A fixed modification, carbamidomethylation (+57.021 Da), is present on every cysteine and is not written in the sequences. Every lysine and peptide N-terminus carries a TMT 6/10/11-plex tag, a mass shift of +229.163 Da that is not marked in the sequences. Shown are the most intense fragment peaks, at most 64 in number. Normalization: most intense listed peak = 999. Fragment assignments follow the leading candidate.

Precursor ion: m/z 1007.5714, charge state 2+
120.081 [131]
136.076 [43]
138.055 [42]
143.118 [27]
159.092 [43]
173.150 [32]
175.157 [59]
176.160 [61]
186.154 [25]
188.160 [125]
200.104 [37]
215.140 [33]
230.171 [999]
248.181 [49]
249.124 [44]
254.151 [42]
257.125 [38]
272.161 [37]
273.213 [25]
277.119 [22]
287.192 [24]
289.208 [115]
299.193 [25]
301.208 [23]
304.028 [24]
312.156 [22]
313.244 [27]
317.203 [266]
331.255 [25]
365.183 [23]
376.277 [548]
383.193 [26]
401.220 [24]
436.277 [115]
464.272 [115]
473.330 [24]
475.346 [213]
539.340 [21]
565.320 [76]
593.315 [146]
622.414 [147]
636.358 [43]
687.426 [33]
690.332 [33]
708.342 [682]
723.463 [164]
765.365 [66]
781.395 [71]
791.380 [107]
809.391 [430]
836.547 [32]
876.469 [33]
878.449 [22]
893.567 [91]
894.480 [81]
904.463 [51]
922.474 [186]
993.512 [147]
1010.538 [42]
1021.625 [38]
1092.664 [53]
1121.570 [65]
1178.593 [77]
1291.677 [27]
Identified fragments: 230.17 -> cleaved tag | 708.34 -> b4 | 376.28 -> y1 | 809.39 -> b5 | 317.20 -> b1 | 475.35 -> y2 | 922.47 -> b6 | 723.46 -> y4 | 993.51 -> b7 | 622.41 -> y3 | 593.32 -> b3 | 120.08 -> immonium F | 289.21 -> a1 | 464.27 -> b2 | 436.28 -> a2 | 791.38 -> b5-H2O | 893.57 -> y6 | 894.48 -> a6 | 1178.59 -> b9 | 565.32 -> a3 | 781.40 -> a5 | 1121.57 -> b8 | 1092.66 -> y8 | 904.46 -> b6-H2O | 249.12 -> internal TF | 254.15 -> internal GIT-H2O | 1021.63 -> y7 | 257.13 -> internal AQG | 272.16 -> internal GIT | 200.10 -> internal AQ | 215.14 -> internal TI | 690.33 -> b4-H2O | 836.55 -> y5 | 1291.68 -> b10 | 277.12 -> internal FE
Best hit: SFEDTIAQGITFVK
Posterior probability: 99%
Close rivals: none found
Monoisotopic mass: 2013.1188 Da
Intensity explained: 84%
Protein: Thioredoxin domain-containing protein 5 (Txndc5, Q91W90)
Species: Mus musculus
Precursor neutral mass: 2013.128 Da

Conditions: The sample originates from Mus musculus. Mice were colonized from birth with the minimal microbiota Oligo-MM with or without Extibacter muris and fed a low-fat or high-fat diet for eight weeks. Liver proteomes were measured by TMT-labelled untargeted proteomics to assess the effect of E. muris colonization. Conditions of this sample: material: liver. Protease: trypsin. Instrument | Q Exactive HF.